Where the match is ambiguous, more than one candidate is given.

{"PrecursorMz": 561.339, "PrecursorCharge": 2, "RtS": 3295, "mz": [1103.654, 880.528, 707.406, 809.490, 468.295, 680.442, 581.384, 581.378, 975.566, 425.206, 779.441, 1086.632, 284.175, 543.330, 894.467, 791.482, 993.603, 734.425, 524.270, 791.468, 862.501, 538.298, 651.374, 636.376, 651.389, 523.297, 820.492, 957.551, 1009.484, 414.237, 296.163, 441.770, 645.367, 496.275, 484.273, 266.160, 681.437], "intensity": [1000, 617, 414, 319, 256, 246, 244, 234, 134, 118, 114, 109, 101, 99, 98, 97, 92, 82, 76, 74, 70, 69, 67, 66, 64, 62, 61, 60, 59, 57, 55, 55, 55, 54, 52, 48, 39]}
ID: QLAEVLALHK - 0.99
Chemical formula: C51H88N14O14
Calculated mass: 1120.6604 Da
Share of listed intensity explained: 54%
Measured neutral mass: 1120.663 Da
Residues the ladder does not order: A7-L8
Labelled peaks: 284.175 y2, 468.295 y4, 581.378 y5, 680.442 y6, 809.490 y7, 880.528 y8, 993.603 y9, 975.566 b9, 266.160 y2-H2O, 791.482 y7-H2O, 296.163 b3-NH3, 425.206 b4-NH3, 524.270 b5-NH3, 636.376 b6-H2O, 707.406 b7-H2O, 820.492 b8-H2O, 957.551 b9-H2O
Another precursor seems to contribute: LDDAGLYLSR, 2+, precursor 561.80. Ions: 538.298 y4, 651.389 y5, 779.441 y7, 894.467 y8

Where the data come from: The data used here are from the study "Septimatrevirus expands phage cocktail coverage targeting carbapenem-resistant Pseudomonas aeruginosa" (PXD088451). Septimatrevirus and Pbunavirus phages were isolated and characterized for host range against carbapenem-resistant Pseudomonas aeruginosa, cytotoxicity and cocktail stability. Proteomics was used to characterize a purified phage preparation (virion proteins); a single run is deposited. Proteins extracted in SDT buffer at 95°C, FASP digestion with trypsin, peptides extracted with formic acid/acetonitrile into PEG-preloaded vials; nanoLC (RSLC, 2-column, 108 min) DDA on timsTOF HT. Protease: trypsin. The peptides were measured on timsTOF HT.